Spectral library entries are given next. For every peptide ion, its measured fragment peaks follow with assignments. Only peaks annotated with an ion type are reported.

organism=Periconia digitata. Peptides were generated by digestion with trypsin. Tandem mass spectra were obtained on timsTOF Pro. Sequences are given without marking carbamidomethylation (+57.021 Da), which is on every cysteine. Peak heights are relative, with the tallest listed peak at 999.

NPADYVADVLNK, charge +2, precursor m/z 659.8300
(265.1260 : 20)[b3-H2O+] (283.1360 : 33)[b3+] (374.2330 : 38)[y3+] (381.1410 : 13)[b4-NH3+] (398.1620 : 132)[b4+] (473.2960 : 41)[y4+] (544.1950 : 20)[b5-NH3+] (546.2490 : 17)[int PADYV]
(561.2340 : 44)[b5+] (588.3310 : 141)[y5+] (650.8230 : 56)[precursor-H2O++] (731.3360 : 42)[b7+] (740.4240 : 12)[y7-H2O+] (758.4320 : 362)[y7+] (829.3170 : 17)[b8-NH3+] (846.3680 : 69)[b8+]
(903.4940 : 17)[y8-H2O+] (921.5000 : 253)[y8+] (928.4120 : 17)[b9-NH3+] (945.4260 : 27)[b9+] (1036.5280 : 350)[y9+] (1058.5081 : 24)[b10+] (1089.5430 : 16)[y10-H2O+] (1107.5560 : 128)[y10+]
(1204.6121 : 499)[y11+] (1318.6620 : 999)[precursor+]
How sure: 99%

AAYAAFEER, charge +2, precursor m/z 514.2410
(235.1060 : 50)[int AY] (304.1570 : 29)[y2+] (306.1420 : 74)[b3+] (326.1570 : 10)[y5++] (348.1510 : 24)[int AFE] (377.1730 : 12)[b4+] (415.1920 : 13)[y3-H2O+] (433.1980 : 92)[y3+]
(563.2380 : 40)[y4-NH3+] (580.2680 : 378)[y4+] (634.2740 : 19)[y5-NH3+] (651.3030 : 923)[y5+] (705.3070 : 17)[y6-NH3+] (722.3410 : 999)[y6+] (868.3840 : 16)[y7-NH3+] (885.4040 : 634)[y7+]
(956.4470 : 94)[y8+]
How sure: 99%

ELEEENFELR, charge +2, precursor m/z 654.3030
(225.1200 : 47)[b2-H2O+] (243.1270 : 75)[b2+] (288.2060 : 83)[y2+] (354.1610 : 115)[b3-H2O+] (372.1710 : 71)[b3+] (399.2300 : 27)[y3-H2O+] (417.2410 : 184)[y3+] (459.7220 : 34)[y7-H2O++]
(483.2030 : 174)[b4-H2O+] (546.2970 : 22)[y4-H2O+] (564.3080 : 375)[y4+] (612.2530 : 30)[b5-H2O+] (661.3240 : 37)[y5-NH3+] (678.3490 : 656)[y5+] (726.2890 : 37)[b6-H2O+] (744.2910 : 59)[b6+]
(789.3760 : 85)[y6-H2O+] (807.3910 : 898)[y6+] (873.3540 : 69)[b7-H2O+] (874.3550 : 153)[b7-NH3+] (891.3630 : 44)[b7+] (918.4250 : 177)[y7-H2O+] (936.4380 : 846)[y7+] (1047.4440 : 240)[y8-H2O+]
(1065.4790 : 999)[y8+] (1178.5630 : 48)[y9+]
How sure: 99%

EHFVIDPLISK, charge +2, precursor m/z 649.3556
(234.1410 : 13)[y2+] (249.0920 : 22)[b2-H2O+] (267.1050 : 49)[b2+] (396.1600 : 53)[b3-H2O+] (414.1720 : 45)[b3+] (439.2490 : 13)[int IDPL] (467.2340 : 16)[b8-H2O++] (495.2260 : 33)[b4-H2O+]
(513.2410 : 72)[b4+] (557.3610 : 258)[y5+] (608.3070 : 19)[b5-H2O+] (626.3190 : 55)[b5+] (640.8490 : 83)[precursor-NH3++] (672.3850 : 74)[y6+] (723.3390 : 82)[b6-H2O+] (741.3510 : 168)[b6+]
(785.4730 : 160)[y7+] (838.3980 : 14)[b7+] (884.5410 : 186)[y8+] (951.4800 : 17)[b8+] (1031.6140 : 215)[y9+] (1064.5670 : 19)[b9+] (1297.7061 : 999)[precursor+]
How sure: 99%